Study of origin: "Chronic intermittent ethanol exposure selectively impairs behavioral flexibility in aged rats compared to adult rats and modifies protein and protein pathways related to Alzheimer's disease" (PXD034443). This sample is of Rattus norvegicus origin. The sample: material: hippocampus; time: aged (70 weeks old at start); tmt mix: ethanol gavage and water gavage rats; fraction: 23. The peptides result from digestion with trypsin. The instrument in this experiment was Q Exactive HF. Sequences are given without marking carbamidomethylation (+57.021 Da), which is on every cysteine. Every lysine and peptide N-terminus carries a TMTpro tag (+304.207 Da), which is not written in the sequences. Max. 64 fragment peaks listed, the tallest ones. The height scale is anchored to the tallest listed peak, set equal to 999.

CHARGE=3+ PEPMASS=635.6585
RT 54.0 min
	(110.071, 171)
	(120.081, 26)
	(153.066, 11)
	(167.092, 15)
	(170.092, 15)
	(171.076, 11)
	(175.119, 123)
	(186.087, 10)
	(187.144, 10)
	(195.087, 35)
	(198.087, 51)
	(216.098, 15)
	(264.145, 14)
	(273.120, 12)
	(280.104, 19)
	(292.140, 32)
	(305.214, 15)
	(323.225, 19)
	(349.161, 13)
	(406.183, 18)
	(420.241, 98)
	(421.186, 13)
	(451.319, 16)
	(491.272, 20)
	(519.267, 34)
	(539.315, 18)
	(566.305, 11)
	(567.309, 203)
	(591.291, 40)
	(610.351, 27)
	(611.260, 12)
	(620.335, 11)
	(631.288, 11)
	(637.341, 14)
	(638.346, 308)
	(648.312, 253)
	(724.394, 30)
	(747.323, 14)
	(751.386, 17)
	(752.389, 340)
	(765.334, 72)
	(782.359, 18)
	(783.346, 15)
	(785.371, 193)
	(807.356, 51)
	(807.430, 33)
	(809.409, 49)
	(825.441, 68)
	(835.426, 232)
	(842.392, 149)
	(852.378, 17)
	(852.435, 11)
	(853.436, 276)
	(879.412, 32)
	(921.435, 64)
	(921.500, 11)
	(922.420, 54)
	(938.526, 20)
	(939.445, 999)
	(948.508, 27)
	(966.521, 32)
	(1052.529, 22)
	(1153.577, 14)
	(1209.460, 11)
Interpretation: DFANTIPGHGGIMDR
Probability correct: 99%
Elemental formula: C76[13C]7H130N22[15N]2O25S
Calculated monoisotopic mass: 1903.9535 Da
Error: +0.1 ppm
Cleavages seen: 12 of 14
Measured neutral mass: 1903.954 Da
Stretches of unproven order: G11-I12, M13-D14
Fragment annotation:
mz,ion
110.071,immonium H
120.081,immonium F
167.092,internal GH-CO
175.119,y1
186.087,internal AN
195.087,internal GH
198.087,internal NT-H2O
216.098,internal NT
273.120,y2-NH3
292.140,internal PGH
305.214,cleaved tag
349.161,internal PGHG
406.183,internal PGHGG
420.241,b1
421.186,y3
519.267,internal PGHGGI
539.315,a2
567.309,b2
591.291,y5
610.351,a3
620.335,b3-H2O
631.288,y6-NH3
638.346,b3
648.312,y6
724.394,a4
752.389,b4
785.371,y7
825.441,a5
835.426,b5-H2O
842.392,y8
853.436,b5
921.435,y9-H2O
922.420,y9-NH3
938.526,a6
939.445,y9
948.508,b6-H2O
966.521,b6
1052.529,y10
1153.577,y11